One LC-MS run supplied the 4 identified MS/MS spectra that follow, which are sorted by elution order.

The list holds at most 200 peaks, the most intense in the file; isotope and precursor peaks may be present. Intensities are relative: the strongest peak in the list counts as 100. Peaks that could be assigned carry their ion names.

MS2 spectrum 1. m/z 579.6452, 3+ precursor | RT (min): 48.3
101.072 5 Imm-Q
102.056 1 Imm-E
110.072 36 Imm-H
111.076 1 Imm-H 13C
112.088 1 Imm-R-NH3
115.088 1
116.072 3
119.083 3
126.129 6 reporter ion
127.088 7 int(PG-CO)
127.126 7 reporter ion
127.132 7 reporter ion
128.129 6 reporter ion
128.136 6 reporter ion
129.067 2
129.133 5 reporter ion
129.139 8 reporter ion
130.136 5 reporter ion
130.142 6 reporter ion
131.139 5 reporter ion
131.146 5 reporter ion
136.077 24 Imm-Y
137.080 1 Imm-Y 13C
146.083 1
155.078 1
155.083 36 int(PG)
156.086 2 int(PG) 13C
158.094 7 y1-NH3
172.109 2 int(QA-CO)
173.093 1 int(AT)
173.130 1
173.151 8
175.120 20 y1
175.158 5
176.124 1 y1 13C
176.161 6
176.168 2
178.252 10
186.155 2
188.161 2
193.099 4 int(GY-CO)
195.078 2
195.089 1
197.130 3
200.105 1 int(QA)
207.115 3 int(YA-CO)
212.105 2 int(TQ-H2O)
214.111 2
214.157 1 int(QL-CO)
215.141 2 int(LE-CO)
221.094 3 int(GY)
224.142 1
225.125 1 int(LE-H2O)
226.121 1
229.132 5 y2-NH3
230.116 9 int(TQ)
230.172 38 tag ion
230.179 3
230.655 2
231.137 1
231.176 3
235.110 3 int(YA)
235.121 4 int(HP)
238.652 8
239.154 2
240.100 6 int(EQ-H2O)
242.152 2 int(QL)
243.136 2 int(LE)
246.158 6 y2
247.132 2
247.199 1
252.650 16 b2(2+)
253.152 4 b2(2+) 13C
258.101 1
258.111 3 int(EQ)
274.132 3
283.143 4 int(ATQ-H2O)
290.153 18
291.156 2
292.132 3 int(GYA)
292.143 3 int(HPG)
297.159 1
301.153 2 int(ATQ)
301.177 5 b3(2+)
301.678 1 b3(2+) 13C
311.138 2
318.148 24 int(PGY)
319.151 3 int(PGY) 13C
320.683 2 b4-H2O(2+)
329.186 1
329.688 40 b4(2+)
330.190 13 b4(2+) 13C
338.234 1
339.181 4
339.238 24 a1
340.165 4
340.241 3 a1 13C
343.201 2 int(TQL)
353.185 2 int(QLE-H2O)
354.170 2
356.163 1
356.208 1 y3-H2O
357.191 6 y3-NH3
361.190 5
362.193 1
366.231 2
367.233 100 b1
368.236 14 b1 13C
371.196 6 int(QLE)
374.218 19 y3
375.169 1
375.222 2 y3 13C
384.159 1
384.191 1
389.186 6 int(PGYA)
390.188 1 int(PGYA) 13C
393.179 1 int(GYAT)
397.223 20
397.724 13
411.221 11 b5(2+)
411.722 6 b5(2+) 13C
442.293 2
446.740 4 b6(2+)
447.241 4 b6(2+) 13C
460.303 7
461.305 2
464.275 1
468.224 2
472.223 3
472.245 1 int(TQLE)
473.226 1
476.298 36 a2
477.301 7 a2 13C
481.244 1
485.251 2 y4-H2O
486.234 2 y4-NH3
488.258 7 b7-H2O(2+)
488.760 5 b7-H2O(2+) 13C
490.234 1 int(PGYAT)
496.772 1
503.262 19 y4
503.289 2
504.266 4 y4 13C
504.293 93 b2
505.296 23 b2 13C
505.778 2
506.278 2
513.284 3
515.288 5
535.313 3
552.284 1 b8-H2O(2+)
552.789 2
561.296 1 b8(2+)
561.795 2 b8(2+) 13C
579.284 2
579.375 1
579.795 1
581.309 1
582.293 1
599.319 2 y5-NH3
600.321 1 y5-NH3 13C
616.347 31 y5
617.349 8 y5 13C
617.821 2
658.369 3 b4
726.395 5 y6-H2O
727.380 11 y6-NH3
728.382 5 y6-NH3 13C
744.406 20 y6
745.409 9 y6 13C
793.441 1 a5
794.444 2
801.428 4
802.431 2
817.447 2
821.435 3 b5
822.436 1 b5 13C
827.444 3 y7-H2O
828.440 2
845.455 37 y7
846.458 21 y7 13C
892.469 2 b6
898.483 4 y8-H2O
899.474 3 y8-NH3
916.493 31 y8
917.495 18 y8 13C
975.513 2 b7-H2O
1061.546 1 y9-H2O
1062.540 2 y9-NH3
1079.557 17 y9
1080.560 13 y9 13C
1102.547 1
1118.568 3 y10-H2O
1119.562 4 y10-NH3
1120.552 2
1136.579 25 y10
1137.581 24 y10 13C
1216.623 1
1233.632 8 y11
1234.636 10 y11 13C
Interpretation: [TMT6plex]-HHPGYATQLEQAR (prob. 0.99)

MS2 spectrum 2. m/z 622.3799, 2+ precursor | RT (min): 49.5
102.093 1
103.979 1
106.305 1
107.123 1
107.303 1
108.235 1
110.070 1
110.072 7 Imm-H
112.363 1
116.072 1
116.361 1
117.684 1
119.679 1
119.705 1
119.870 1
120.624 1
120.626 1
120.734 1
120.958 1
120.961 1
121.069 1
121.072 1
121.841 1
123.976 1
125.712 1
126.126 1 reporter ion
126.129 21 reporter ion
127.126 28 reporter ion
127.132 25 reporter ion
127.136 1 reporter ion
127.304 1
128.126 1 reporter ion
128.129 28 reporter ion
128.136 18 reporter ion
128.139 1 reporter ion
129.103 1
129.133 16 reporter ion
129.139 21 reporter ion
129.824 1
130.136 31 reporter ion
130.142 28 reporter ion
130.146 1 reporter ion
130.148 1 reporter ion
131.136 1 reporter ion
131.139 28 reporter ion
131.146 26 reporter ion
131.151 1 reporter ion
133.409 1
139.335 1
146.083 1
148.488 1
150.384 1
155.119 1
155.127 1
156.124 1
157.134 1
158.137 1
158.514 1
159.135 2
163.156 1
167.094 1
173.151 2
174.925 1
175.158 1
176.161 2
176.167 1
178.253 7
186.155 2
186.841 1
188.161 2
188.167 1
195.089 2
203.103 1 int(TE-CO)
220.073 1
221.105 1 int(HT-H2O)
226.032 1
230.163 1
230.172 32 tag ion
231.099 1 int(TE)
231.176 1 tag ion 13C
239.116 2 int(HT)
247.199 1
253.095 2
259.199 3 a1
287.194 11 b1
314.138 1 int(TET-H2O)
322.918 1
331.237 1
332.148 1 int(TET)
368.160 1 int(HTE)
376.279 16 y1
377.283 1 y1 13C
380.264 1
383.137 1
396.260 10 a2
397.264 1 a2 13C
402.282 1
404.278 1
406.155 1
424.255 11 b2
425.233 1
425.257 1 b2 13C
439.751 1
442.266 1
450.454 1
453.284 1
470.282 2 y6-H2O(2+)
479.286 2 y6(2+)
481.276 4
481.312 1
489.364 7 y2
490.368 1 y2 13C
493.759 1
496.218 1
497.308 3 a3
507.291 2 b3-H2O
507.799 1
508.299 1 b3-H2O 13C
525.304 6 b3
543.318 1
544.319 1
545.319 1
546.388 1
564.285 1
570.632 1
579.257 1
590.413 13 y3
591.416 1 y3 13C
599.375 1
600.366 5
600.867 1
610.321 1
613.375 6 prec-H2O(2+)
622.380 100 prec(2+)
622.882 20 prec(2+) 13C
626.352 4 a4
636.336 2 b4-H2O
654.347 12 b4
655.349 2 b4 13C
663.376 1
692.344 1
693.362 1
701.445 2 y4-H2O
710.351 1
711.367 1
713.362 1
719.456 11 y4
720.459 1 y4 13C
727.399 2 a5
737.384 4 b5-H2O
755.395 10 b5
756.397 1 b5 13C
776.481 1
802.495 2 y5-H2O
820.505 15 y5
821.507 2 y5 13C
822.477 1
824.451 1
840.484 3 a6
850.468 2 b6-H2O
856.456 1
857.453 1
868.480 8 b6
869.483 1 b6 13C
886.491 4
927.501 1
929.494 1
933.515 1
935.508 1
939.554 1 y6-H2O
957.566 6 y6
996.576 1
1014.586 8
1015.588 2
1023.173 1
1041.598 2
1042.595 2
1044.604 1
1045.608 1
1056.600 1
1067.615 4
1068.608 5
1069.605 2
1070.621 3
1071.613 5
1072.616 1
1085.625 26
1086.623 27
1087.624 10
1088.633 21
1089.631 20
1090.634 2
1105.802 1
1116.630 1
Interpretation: [TMT6plex]-GHTETLK[TMT6plex] (prob. 0.99)

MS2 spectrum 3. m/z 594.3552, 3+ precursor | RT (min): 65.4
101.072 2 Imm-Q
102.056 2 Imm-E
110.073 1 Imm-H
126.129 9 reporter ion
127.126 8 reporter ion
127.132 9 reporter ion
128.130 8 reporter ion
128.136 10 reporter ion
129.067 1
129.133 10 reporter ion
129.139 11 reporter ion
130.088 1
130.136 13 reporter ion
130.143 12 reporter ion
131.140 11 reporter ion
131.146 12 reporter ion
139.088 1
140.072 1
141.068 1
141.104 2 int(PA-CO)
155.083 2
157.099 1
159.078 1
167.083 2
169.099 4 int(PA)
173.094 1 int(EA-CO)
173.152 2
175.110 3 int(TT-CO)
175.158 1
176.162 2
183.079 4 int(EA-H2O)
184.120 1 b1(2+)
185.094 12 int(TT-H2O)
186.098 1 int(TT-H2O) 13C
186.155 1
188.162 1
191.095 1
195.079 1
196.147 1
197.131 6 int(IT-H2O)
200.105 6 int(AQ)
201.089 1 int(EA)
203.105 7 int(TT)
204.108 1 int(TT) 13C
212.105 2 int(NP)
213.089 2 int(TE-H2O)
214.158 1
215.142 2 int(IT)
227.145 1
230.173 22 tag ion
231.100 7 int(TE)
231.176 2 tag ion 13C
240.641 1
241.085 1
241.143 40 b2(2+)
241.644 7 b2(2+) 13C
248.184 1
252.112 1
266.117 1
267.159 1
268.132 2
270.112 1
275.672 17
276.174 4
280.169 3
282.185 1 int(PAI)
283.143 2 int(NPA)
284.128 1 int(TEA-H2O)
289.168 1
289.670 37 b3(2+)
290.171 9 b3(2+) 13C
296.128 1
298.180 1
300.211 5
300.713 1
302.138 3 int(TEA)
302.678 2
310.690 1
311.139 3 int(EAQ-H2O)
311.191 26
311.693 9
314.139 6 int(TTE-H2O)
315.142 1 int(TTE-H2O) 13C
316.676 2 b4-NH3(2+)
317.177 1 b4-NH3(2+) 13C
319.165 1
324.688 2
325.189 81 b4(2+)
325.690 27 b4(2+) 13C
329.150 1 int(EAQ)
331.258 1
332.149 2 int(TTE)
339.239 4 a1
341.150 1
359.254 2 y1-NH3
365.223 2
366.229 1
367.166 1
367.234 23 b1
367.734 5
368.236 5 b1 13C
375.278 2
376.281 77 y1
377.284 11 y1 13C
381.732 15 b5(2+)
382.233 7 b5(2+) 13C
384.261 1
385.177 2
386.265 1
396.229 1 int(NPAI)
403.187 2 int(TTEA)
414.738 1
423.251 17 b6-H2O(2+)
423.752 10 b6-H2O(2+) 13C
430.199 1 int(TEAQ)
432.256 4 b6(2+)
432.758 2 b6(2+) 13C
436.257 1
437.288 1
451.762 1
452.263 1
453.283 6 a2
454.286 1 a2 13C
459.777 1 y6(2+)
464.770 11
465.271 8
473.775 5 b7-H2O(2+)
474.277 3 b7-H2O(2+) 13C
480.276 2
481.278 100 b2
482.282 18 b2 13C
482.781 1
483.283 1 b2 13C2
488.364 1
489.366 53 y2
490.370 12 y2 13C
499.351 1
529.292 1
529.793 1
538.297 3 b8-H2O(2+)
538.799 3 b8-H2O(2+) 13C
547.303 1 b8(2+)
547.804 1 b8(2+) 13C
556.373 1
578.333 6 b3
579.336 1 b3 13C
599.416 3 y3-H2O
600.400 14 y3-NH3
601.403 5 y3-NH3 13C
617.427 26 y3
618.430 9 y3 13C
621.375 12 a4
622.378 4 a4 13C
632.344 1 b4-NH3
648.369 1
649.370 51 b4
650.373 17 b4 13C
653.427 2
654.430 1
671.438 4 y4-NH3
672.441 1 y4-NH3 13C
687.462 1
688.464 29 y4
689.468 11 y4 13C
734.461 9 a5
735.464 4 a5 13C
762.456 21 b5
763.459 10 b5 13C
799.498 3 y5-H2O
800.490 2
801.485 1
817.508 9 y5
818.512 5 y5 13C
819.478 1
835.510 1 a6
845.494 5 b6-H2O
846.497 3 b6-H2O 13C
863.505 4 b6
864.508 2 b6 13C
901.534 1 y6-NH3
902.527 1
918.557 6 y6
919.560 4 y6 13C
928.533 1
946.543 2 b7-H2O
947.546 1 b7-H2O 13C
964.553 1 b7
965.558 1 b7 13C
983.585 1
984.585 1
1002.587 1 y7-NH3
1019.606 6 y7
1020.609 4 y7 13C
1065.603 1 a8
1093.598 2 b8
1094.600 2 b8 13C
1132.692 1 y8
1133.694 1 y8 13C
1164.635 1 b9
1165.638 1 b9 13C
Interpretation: [TMT6plex]-HNPAITTEAQIK[TMT6plex] (prob. 0.99)

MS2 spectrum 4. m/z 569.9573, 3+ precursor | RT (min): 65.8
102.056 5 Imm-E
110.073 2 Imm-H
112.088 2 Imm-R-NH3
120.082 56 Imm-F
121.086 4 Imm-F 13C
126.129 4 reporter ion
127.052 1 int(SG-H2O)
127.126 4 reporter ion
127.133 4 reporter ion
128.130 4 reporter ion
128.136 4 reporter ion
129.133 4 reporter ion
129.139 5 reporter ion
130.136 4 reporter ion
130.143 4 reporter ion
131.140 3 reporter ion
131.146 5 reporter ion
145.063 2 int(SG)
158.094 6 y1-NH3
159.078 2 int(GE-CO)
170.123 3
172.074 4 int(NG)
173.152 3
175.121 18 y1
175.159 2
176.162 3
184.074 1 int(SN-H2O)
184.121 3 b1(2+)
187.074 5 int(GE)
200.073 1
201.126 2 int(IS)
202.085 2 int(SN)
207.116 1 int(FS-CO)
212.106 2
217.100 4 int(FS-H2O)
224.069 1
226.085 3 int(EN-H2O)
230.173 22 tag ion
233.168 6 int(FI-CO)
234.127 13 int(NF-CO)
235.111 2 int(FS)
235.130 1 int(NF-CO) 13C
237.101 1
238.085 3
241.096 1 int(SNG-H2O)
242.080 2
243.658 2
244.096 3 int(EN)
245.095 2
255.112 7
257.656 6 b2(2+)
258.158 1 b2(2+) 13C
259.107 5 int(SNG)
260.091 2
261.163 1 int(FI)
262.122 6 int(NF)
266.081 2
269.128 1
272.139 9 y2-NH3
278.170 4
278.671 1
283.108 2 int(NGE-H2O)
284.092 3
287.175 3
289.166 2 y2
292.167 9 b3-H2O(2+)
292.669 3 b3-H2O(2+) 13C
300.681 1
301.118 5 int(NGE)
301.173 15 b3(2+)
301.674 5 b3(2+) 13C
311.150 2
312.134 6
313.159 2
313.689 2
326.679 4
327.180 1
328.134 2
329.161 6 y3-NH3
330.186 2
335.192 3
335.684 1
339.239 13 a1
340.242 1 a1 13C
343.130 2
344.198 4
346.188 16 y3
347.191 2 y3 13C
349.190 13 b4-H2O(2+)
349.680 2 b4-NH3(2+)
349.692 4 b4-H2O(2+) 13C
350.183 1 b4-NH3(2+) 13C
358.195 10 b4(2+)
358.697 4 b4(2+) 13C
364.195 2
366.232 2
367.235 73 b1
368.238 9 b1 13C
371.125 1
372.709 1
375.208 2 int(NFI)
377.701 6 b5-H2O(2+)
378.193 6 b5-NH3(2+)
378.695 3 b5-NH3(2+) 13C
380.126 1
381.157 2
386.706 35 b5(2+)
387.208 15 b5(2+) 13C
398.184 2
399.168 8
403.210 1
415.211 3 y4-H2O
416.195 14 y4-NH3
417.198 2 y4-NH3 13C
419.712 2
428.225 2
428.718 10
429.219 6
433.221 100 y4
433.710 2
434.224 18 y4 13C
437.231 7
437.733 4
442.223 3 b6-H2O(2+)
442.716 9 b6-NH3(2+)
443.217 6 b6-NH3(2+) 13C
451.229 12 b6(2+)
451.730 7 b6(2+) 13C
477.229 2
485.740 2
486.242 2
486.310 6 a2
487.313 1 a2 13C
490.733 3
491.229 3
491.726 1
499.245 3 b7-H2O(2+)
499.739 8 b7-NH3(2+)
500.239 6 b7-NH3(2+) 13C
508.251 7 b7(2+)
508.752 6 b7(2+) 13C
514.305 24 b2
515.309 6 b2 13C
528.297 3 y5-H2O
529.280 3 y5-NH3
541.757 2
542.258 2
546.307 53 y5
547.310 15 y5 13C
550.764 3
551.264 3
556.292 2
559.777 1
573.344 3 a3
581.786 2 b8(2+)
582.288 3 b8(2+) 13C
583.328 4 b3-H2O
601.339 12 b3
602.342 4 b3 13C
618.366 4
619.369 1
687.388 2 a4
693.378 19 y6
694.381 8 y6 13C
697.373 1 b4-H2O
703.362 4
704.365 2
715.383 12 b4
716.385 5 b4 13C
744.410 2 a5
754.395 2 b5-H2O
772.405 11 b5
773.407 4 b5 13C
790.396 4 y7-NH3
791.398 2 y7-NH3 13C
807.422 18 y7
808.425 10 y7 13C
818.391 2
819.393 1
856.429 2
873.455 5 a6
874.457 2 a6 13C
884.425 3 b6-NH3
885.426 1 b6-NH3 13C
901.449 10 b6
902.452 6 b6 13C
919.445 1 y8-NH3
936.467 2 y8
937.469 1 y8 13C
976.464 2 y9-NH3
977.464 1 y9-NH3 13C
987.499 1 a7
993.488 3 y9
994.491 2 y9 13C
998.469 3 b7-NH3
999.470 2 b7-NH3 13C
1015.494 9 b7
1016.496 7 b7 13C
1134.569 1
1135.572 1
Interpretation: [TMT6plex]-HFSNGENFISGNR (prob. 0.99)

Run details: The biological material was derived from Desulfitobacterium hafniense DCB-2. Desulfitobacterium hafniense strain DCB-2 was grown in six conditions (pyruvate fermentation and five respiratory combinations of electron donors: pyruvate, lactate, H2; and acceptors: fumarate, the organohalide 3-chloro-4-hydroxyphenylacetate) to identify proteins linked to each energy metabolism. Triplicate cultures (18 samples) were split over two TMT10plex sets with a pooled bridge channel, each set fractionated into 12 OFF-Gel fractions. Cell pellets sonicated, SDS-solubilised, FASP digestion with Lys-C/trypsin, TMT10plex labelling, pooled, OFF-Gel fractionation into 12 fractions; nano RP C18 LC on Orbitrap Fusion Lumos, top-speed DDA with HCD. Conditions of this sample: strain: DCB-2; material: cells; extract: OFF-Gel peptide fraction; fraction: 09. The enzyme used for digestion was trypsin. Acquired on Orbitrap Fusion Lumos with HCD.